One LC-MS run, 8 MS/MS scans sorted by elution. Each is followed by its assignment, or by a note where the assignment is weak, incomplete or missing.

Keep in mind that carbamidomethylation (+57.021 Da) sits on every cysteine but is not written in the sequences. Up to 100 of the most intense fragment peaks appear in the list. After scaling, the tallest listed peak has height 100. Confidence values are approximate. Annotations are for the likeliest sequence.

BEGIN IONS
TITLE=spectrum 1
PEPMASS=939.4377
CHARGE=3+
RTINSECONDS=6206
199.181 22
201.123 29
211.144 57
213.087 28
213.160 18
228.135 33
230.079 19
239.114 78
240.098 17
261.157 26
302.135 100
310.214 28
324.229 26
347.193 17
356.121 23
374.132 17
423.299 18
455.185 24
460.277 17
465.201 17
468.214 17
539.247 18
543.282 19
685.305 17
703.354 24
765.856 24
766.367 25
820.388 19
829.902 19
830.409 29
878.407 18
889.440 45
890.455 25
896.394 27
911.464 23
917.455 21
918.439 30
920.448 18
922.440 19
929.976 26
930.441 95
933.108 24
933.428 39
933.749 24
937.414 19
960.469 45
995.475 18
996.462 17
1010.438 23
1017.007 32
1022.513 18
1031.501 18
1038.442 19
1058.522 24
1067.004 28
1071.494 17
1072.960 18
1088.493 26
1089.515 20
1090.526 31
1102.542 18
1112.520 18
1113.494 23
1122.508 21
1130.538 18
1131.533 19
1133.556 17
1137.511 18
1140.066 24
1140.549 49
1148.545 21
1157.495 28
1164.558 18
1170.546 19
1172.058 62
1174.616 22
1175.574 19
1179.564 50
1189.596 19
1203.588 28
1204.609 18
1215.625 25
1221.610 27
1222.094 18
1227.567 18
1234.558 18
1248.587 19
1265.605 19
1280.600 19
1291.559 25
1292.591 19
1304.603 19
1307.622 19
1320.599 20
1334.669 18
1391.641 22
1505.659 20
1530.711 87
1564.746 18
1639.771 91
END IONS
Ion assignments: [(1530.711, "y13"), (1172.058, "y19++"), (889.440, "y7"), (960.469, "y8"), (933.428, "parent-NH3+++"), (1017.007, "y17++"), (1090.526, "y18++"), (830.409, "y14++ M+1"), (1203.588, "y10"), (1157.495, "b11"), (896.394, "b9"), (1221.610, "y20++"), (765.856, "y13++"), (1058.522, "y18-CH4SO++"), (933.108, "parent-H2O+++"), (455.185, "b6-H2O"), (703.354, "y6"), (356.121, "b5-H2O"), (1010.438, "b10"), (1304.603, "y11"), (230.079, "b3"), (1189.596, "y20-CH4SO++"), (829.902, "y14++"), (374.132, "b5"), (1071.494, "y9-NH3"), (460.277, "y4"), (347.193, "y3")]
Proposed sequence: GGDGSVYM[Oxidation]LNFKPETDQAWQDLAEK picked at isotope +1
Estimated confidence: 0.99
Measured neutral mass: 2815.291 Da (M+1 peak)

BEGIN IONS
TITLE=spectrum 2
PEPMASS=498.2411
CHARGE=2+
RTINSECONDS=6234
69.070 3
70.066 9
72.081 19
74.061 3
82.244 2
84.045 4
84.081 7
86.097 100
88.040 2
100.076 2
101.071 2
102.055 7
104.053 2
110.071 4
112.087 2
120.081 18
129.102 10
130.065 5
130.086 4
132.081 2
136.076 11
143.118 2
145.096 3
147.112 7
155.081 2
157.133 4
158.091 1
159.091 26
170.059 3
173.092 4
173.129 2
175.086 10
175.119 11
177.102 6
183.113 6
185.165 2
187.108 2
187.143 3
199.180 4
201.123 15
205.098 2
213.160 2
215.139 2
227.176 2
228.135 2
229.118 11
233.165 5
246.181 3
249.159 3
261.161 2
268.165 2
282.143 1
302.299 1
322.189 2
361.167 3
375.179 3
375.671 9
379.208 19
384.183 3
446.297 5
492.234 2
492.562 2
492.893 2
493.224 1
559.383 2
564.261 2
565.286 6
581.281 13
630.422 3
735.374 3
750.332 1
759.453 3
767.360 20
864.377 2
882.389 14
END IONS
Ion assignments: [(86.097, "immonium L/I"), (159.091, "immonium W"), (767.360, "y5"), (379.208, "y3"), (120.081, "immonium F"), (201.123, "a2"), (882.389, "y6"), (581.281, "y4"), (175.119, "y1"), (229.118, "b2"), (375.671, "y5-NH3++"), (177.102, "int. GF-CO"), (384.183, "y5++"), (864.377, "y6-H2O"), (205.098, "int. GF"), (322.189, "y2"), (88.040, "immonium D"), (112.087, "immonium R-NH3"), (750.332, "y5-NH3"), (158.091, "y1-NH3")]
Proposed sequence: IDWW[Oxidation]GFR
Estimated confidence: 0.65
Next best: IDW[Oxidation]WGFR 0.10
Measured neutral mass: 994.468 Da

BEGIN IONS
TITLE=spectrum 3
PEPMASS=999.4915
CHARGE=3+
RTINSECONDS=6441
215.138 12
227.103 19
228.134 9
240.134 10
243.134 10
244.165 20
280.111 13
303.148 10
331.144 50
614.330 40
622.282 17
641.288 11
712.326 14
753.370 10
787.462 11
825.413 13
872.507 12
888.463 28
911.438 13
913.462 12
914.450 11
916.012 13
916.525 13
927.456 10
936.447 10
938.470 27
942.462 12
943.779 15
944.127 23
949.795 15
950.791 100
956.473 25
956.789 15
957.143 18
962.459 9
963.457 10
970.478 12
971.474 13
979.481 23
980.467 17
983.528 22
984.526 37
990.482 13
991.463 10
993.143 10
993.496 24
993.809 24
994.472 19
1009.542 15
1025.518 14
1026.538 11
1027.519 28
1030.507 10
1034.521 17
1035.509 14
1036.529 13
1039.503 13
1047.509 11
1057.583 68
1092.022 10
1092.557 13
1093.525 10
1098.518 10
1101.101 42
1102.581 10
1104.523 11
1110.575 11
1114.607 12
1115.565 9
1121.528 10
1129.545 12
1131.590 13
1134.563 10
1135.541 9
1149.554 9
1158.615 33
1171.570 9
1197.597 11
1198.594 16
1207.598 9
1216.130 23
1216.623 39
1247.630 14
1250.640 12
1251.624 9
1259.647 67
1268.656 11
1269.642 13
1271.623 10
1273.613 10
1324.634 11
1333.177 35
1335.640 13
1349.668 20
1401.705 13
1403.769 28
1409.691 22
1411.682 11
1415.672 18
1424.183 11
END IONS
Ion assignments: [(1057.583, "y18++"), (1259.647, "y22++"), (331.144, "b3"), (1101.101, "y19++"), (614.330, "y5"), (1216.623, "y21++ M+1"), (1333.177, "y23++"), (1158.615, "y20++"), (993.496, "parent-NH3+++"), (1216.130, "y21++"), (244.165, "y2"), (916.012, "y16++"), (942.462, "y24+++"), (872.507, "y15++"), (1250.640, "y22-H2O++"), (1324.634, "b23-NH3++"), (303.148, "a3")]
Proposed sequence: LGCFSDDSPWSGITERPLHILPWSPK picked at isotope +1
Estimated confidence: 0.90
Measured neutral mass: 2995.453 Da (M+1 peak)

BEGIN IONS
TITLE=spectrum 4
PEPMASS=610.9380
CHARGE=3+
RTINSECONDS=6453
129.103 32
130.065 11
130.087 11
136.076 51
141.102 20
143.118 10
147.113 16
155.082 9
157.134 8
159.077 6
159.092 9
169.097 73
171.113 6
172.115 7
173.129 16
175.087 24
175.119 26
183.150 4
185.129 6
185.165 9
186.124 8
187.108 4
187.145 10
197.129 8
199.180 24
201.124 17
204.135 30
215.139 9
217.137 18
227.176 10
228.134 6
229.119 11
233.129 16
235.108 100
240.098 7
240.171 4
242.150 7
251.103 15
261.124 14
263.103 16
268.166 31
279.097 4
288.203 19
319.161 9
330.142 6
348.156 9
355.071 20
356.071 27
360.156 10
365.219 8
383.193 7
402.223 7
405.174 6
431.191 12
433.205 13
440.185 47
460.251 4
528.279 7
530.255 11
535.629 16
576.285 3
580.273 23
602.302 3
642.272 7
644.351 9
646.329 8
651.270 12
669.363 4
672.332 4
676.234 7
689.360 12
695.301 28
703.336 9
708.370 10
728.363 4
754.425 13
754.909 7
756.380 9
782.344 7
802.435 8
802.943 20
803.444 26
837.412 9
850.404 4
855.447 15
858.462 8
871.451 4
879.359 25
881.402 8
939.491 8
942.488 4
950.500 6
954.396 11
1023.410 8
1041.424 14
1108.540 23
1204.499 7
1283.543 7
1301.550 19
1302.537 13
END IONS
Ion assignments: [(235.108, "a2"), (136.076, "immonium Y"), (440.185, "y7-H2O++"), (129.103, "y1-H2O"), (268.166, "int. PAV"), (204.135, "y2"), (695.301, "y6"), (879.359, "y7-H2O"), (580.273, "y5"), (1301.550, "y11"), (263.103, "b2"), (147.113, "y1"), (1041.424, "y9"), (433.205, "y4"), (651.270, "y11++"), (431.191, "b4"), (130.087, "y1-NH3"), (954.396, "y8"), (360.156, "b3"), (159.092, "immonium W"), (319.161, "y3"), (348.156, "y6++"), (186.124, "y2-H2O"), (365.219, "int. PAVP"), (1023.410, "y9-H2O"), (1283.543, "y11-H2O"), (528.279, "int. PAVPY"), (1204.499, "y10"), (642.272, "y11-H2O++"), (187.108, "y2-NH3")]
Proposed sequence: DFPAVPYSGW[Oxidation]DFNDGK
Estimated confidence: 0.75
Measured neutral mass: 1829.792 Da

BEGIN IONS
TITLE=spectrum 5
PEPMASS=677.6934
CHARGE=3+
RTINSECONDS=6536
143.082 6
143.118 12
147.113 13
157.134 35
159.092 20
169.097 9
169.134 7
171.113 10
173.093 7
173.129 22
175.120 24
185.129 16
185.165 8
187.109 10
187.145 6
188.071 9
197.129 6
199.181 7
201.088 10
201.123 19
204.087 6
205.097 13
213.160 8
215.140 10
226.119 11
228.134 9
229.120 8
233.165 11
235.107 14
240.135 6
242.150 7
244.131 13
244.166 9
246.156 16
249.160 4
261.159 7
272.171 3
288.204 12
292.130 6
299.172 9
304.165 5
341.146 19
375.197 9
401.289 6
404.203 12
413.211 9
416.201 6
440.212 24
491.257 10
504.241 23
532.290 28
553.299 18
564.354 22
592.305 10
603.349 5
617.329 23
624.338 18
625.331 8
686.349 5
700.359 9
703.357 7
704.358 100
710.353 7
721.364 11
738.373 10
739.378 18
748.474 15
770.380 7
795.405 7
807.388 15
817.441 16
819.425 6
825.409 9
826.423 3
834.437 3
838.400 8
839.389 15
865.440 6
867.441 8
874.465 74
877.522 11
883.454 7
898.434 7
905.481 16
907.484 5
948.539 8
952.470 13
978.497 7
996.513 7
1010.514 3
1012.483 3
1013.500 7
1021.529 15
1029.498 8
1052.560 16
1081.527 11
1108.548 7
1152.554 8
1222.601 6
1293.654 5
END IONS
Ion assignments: [(175.120, "y1"), (564.354, "y4"), (748.474, "y6"), (839.389, "b8"), (952.470, "b9"), (288.204, "y2"), (877.522, "y7"), (1081.527, "b10"), (1152.554, "b11"), (948.539, "y8"), (710.353, "b7"), (401.289, "y3"), (240.135, "b3-H2O"), (834.437, "y14-NH3++")]
Proposed sequence: SGLSHLDELEAEAIYIIR picked at isotope +2
Estimated confidence: 0.90
Measured neutral mass: 2030.058 Da (M+2 peak)

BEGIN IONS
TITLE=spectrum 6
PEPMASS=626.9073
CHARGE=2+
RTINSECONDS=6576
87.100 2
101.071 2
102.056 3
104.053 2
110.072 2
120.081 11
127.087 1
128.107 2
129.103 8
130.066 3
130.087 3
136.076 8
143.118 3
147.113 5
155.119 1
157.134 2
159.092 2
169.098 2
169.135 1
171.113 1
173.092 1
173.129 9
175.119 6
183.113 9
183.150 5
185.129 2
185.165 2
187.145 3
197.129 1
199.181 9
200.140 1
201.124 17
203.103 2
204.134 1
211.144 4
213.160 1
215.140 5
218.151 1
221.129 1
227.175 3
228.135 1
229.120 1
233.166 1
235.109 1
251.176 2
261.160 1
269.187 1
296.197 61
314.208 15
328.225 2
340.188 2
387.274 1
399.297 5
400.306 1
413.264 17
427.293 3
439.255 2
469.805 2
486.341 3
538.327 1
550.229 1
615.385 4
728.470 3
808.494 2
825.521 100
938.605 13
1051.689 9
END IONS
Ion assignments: [(825.521, "y7"), (296.197, "b3-H2O"), (201.124, "b2"), (413.264, "y7++"), (314.208, "b3"), (938.605, "y8"), (1051.689, "y9"), (173.129, "a2"), (183.113, "b2-H2O"), (199.181, "int. II-CO"), (175.119, "y1"), (215.140, "int. TI"), (399.297, "a4"), (183.150, "int. IP-CO"), (615.385, "y5"), (211.144, "int. IP"), (486.341, "y4"), (227.175, "int. II"), (728.470, "y6"), (102.056, "immonium E"), (427.293, "b4"), (187.145, "int. TI-CO"), (439.255, "int. PLEV"), (469.805, "y8++"), (328.225, "int. TII"), (185.165, "int. VL-CO"), (808.494, "y7-NH3"), (340.188, "int. PLE"), (197.129, "int. TI-H2O"), (538.327, "int. PLEVV"), (213.160, "int. VL"), (387.274, "y3"), (229.120, "int. EV")]
Proposed sequence: VTIIPLEVVLR picked at isotope +1
Estimated confidence: 0.99
Measured neutral mass: 1251.800 Da (M+1 peak)

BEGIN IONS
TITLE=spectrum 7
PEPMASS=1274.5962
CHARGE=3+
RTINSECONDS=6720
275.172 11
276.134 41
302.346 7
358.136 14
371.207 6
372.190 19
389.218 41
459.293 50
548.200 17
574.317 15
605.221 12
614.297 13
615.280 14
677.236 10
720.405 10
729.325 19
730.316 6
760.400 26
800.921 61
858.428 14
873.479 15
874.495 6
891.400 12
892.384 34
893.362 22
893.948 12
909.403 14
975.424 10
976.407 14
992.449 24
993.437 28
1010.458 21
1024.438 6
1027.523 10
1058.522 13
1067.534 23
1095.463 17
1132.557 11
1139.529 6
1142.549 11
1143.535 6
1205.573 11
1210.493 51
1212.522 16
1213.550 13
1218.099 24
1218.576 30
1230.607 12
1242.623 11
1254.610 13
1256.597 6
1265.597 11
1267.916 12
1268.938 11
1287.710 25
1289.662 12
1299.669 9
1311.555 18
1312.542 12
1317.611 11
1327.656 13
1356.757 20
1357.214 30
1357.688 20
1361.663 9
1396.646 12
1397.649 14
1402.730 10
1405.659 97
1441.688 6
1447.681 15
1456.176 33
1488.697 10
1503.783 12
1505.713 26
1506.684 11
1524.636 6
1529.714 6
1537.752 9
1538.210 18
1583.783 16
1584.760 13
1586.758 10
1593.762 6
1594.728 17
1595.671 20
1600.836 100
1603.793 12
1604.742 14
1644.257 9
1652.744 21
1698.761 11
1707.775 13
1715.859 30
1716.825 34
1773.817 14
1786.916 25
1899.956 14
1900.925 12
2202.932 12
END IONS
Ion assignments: [(1600.836, "y14"), (1405.659, "y25++"), (800.921, "y14++"), (459.293, "y4"), (389.218, "b3"), (276.134, "b2"), (892.384, "b7-NH3"), (1456.176, "y26++"), (1715.859, "y15"), (993.437, "b8-NH3"), (760.400, "y6"), (1786.916, "y16"), (1287.710, "y11"), (1218.099, "y22++"), (992.449, "b8-H2O"), (1067.534, "y19++"), (1010.458, "b8"), (372.190, "b3-NH3"), (729.325, "b6-NH3"), (548.200, "int. PYDGD"), (1594.728, "y28++"), (1583.783, "y14-NH3"), (873.479, "y7"), (1447.681, "y26-NH3++"), (574.317, "y5"), (615.280, "b5-NH3"), (858.428, "y15++"), (909.403, "b7"), (1899.956, "y17"), (358.136, "int. QDN"), (614.297, "b5-H2O"), (1707.775, "b30-H2O++"), (1058.522, "y19-H2O++"), (893.948, "y16++"), (2202.932, "b19-NH3"), (1503.783, "y13"), (891.400, "b7-H2O"), (1267.916, "parent-H2O+++"), (1396.646, "y25-H2O++"), (275.172, "y2"), (1402.730, "y12"), (677.236, "int. PYDGDE"), (371.207, "b3-H2O")]
Proposed sequence: QFIQDNYTPYDGDESFLADPTDATNKLWDALQK picked at isotope +2
Estimated confidence: 0.99
Measured neutral mass: 3820.767 Da (M+2 peak)

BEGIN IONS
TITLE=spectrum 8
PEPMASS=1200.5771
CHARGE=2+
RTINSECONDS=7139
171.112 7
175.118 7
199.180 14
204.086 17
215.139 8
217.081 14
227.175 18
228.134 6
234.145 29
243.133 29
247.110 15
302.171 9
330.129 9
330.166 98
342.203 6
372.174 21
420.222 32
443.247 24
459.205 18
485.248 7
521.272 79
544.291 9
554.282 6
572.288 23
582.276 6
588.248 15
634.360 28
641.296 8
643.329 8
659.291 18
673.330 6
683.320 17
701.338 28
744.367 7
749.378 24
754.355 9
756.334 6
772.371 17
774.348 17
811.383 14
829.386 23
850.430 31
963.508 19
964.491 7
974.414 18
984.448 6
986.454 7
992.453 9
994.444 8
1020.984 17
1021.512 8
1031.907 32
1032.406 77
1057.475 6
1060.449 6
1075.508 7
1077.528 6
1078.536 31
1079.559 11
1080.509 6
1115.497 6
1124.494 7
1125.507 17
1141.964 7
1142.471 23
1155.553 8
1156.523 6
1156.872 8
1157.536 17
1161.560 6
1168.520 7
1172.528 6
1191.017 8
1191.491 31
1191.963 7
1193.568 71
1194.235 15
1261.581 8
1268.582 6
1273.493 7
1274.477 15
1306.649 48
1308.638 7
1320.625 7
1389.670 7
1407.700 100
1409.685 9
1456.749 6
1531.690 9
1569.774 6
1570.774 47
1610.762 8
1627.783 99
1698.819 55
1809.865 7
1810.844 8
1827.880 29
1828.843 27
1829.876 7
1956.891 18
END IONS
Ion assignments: [(1407.700, "y12"), (1627.783, "y14"), (330.166, "b3"), (521.272, "y4"), (1193.568, "y10"), (1698.819, "y15"), (1306.649, "y11"), (1570.774, "y13"), (420.222, "y3"), (850.430, "y7"), (1078.536, "y9"), (234.145, "y2"), (243.133, "int. LE"), (1827.880, "y16"), (701.338, "b6"), (634.360, "y5"), (749.378, "y6"), (443.247, "b4"), (829.386, "b8"), (572.288, "b5"), (372.174, "int. LEE"), (963.508, "y8"), (1956.891, "y17"), (227.175, "int. IL"), (772.371, "b7"), (683.320, "b6-H2O"), (199.180, "int. IL-CO"), (217.081, "b2"), (811.383, "b8-H2O"), (330.129, "int. EEA"), (754.355, "b7-H2O"), (302.171, "a3"), (1531.690, "b14-H2O"), (992.453, "b9"), (1610.762, "y14-NH3"), (215.139, "int. TI"), (1810.844, "y16-NH3"), (1809.865, "y16-H2O"), (1075.508, "b10-H2O"), (1389.670, "y12-H2O"), (342.203, "int. DIL"), (554.282, "b5-H2O")]
Proposed sequence: TDILEEAGYTIDDLTDITWSK picked at isotope +1
Estimated confidence: 0.80
Next best: TDILEEAGYTLDDLTDITWSK picked at isotope +1 0.15
Measured neutral mass: 2399.140 Da (M+1 peak)

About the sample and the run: The proteins underwent trypsin digestion.